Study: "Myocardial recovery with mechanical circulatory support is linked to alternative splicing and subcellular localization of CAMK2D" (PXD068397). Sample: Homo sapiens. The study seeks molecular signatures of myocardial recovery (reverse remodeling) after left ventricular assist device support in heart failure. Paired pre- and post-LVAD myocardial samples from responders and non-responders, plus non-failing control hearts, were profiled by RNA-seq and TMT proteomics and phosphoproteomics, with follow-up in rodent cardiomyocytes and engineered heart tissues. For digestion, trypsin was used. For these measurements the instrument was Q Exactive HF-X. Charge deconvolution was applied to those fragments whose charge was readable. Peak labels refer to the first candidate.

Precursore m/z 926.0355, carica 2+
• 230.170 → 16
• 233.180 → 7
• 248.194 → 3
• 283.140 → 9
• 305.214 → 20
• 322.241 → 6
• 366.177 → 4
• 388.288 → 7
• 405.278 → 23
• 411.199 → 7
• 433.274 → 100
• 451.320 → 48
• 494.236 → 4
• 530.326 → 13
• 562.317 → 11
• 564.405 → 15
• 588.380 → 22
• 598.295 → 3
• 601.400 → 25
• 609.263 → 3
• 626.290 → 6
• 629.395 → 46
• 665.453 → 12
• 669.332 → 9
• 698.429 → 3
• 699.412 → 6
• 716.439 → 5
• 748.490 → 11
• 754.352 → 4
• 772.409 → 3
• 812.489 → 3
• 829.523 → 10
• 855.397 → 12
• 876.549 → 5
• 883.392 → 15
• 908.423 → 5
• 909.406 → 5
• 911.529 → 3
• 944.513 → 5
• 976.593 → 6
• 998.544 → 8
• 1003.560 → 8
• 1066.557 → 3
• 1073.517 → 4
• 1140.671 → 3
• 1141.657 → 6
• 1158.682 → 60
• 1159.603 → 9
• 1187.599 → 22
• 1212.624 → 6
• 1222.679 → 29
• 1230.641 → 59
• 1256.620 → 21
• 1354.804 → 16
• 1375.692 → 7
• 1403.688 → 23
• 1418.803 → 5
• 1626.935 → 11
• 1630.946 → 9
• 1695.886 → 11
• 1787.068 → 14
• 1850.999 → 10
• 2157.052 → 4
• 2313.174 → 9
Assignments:
- PGQ internal, 283.14
- intact tag, 305.21
- a1, 405.28
- PGQQ internal, 411.20
- b1, 433.27
- y1, 451.32
- b2, 530.33
- y2, 564.41
- a3, 601.40
- b3, 629.40
- y3, 665.45
- y4-64, 748.49
- y4, 812.49
- y5-64, 876.55
- b6, 911.53
- y8-64, 1158.68
- y8, 1222.68
- y10-64, 1354.80
- y10, 1418.80
Proposed peptide: [TMTpro]-QPVPGQQM[Oxidation]TLK[TMTpro], firm
PTMs: a TMTpro tag on the N-terminus, oxidation on M8 and a TMTpro tag on K11
Calculated monoisotopic mass: 1850.0581 Da
Bonds covered: 8 of 10
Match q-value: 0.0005
Source protein: Complement C3 (C3, P01024)
Position in protein: 574-584
Protein's organism: Homo sapiens
Stretches of unproven order: P4-Q6